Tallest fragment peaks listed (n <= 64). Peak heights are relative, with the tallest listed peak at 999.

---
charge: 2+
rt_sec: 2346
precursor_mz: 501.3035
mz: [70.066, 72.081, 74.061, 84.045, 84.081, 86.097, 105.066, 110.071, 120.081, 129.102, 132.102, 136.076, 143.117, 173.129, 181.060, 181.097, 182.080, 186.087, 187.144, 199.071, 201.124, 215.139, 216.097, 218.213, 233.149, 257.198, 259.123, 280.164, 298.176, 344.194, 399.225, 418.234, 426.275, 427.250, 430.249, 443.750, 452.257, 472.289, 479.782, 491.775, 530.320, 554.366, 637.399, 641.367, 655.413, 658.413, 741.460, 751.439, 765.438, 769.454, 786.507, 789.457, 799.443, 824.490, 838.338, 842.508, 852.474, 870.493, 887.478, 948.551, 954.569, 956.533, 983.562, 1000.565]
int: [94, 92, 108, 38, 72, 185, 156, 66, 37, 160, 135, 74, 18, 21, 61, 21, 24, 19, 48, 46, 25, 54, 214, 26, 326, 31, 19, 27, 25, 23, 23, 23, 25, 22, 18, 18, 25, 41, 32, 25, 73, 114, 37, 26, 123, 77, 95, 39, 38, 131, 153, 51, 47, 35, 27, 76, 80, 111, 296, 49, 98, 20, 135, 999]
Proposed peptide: SQKKPTVTL
Estimated probability: 0.99
Mass error: +0.7 ppm; Backbone bonds with an ion: 5 of 8; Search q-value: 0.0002; Organism: Homo sapiens; Observed mass: 1000.592 Da
What each peak is: {"Imm-P": 70.066, "Imm-V": 72.081, "Imm-T": 74.061, "Imm-Q-NH3": 84.045, "Imm-K-NH3": 84.081, "Imm-L/I": 86.097, "y1": 132.102, "b2-NH3": 199.071, "y2-H2O": 215.139, "b2": 216.097, "y2": 233.149, "int PTV-H2O": 280.164, "int PTV": 298.176, "b3": 344.194, "int PTVT": 399.225, "b4": 472.289, "y5": 530.320, "y6": 658.413, "a7": 741.460, "b7-H2O": 751.439, "b7": 769.454, "y7": 786.507}

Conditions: The sample comes from Homo sapiens. The peptides were analyzed without enzymatic digestion. Acquired on orbitrap.